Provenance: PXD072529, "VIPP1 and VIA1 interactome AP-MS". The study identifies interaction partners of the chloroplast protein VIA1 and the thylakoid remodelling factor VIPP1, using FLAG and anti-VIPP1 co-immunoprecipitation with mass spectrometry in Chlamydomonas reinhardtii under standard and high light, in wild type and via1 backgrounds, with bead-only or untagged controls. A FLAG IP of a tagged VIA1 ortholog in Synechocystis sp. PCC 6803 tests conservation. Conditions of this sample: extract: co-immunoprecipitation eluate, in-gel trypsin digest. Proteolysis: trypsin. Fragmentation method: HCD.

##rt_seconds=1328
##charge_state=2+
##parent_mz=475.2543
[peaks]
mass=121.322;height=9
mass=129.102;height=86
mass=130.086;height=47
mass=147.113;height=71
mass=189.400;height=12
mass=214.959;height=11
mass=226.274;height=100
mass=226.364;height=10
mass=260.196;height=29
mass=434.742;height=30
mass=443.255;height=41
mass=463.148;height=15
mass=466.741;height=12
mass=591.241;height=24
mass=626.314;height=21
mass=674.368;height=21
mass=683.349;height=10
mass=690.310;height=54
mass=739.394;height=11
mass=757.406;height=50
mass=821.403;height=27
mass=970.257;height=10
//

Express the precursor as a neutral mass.
948.494 Da [(m/z − 1.00728) × 2].

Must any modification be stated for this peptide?
Yes. What should be reported: oxidation on M2.

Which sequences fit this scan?
KM[Oxidation]DAEVLK, 0.99

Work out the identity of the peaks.
mz,ion
129.102,y_1-H2O
130.086,y_1-NH3
147.113,y_1
260.196,y_2
443.255,p-CH4SO++
463.148,int(M[Oxidation]DAE)
466.741,p-NH3++
591.241,b_5
626.314,b_6-CH4SO
674.368,y_6
690.310,b_6
739.394,b_7-CH4SO
757.406,y_7-CH4SO
821.403,y_7

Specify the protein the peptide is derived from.
Large ribosomal subunit protein uL18 C-terminal eukaryotes domain-containing protein (CHLRE_14g621450v5, A8HP55, Chlamydomonas reinhardtii), residues 189 to 196.

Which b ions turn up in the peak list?
b5 and b6.

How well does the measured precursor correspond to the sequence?
Error -1.0 ppm vs. calculated m/z 475.2548.

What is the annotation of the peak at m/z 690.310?
m/z 690.310 is b_6: the first 6 residues (KMDAEV), charge 1+.